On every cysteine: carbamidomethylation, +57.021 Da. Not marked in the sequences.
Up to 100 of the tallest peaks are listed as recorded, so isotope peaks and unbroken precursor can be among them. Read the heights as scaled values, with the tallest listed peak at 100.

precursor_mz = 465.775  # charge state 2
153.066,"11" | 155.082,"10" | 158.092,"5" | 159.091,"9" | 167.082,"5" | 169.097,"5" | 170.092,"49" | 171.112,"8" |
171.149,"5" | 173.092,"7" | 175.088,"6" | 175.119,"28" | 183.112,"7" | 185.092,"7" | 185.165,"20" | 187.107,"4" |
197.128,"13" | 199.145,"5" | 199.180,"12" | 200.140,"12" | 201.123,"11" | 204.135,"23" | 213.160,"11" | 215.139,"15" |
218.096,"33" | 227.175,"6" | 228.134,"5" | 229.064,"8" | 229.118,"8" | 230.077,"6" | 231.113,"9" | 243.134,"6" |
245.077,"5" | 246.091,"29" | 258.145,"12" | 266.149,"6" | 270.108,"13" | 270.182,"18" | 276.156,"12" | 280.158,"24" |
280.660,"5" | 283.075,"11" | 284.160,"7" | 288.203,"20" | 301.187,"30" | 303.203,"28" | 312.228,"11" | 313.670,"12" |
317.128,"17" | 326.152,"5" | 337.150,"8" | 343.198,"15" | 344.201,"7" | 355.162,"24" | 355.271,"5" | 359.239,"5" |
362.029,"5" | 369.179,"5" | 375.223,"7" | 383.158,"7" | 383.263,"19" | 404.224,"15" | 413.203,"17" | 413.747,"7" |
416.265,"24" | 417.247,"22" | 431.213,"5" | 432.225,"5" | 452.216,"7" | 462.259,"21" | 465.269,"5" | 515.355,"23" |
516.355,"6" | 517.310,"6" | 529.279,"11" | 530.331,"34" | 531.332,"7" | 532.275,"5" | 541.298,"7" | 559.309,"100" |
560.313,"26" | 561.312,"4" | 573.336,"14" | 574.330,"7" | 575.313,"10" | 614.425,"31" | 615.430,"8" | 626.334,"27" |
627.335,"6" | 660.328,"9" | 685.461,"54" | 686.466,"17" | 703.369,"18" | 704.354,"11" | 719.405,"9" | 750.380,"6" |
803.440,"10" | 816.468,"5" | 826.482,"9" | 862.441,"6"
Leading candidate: NMAVVIVGK, 99%
Modifications: none
Formula: C41H75N11O11S
Calculated monoisotopic mass: 929.5368 Da
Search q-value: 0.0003
Source protein: Processing protease (mpp, O67308)
Position in protein: 202-210
Species: Aquifex aeolicus
Observed mass: 929.535 Da
Order not fixed by the main ion series: N1-M2, V5-I6, G8-K9
Fragment matches: y2 at 204.135, y3 at 303.203, y5 at 515.355, y6 at 614.425, y7 at 685.461, b2 at 246.091, b3 at 317.128, y2-NH3 at 187.107, b2-NH3 at 229.064, a2 at 218.096, y5 13C at 516.355, y6 13C at 615.430, y7 13C at 686.466

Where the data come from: The sample comes from Aquifex aeolicus. Sample details: strain: VF5; material: cells; medium: SME mineral medium with thiosulfate under H2/CO2; time: late exponential phase; extract: total protein extract (5% SDS), S-Trap digestion. Proteins were proteolysed with trypsin. Spectra were recorded on Q Exactive using HCD fragmentation.